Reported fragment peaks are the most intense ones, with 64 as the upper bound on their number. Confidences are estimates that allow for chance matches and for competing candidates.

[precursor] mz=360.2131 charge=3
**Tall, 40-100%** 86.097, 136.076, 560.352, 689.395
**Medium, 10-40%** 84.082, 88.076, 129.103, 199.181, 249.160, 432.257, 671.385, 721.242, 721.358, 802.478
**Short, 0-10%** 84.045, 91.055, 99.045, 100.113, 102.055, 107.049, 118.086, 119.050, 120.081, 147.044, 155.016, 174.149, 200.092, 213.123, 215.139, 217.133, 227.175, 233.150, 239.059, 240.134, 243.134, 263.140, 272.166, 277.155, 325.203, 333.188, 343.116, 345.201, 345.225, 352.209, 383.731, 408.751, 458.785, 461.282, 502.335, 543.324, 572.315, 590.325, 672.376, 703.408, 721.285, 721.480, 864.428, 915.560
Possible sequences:
#1 YLLEKSRAV: firm
Molecular formula: C49H83N13O14 | Calculated monoisotopic mass: 1077.6182 Da | Precursor mass error: -0.7 ppm | Explained intensity: 68% | Bonds covered: 7 of 8 | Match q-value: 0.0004 | Species: Homo sapiens | Order not shown by the fragments: R7-A8
What each peak is: 84.045 Imm-E-H2O; 84.082 Imm-K-NH3; 86.097 Imm-L/I; 102.055 Imm-E; 118.086 y1; 136.076 Imm-Y; 199.181 internal-LL-CO; 215.139 internal-LE-CO; 227.175 internal-LL; 243.134 internal-LE; 249.160 a2; 272.166 y5-NH3++; 277.155 b2; 345.201 y6++; 345.225 y3; 432.257 y4; 543.324 y5-NH3; 560.352 y5; 671.385 y6-H2O; 689.395 y6; 802.478 y7; 915.560 y8

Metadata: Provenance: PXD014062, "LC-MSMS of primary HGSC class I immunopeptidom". The analysed material came from Homo sapiens. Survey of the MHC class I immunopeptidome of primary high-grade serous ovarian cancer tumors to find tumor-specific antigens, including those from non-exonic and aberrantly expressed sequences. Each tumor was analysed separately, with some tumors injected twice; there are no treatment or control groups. Experimental condition: material: ovarian tumor tissue; clinical group: high-grade serous ovarian carcinoma; extract: MHC class I immunoprecipitated peptides (W6/32). The workflow contained no protease digestion step. Acquisition was done on Q Exactive HF.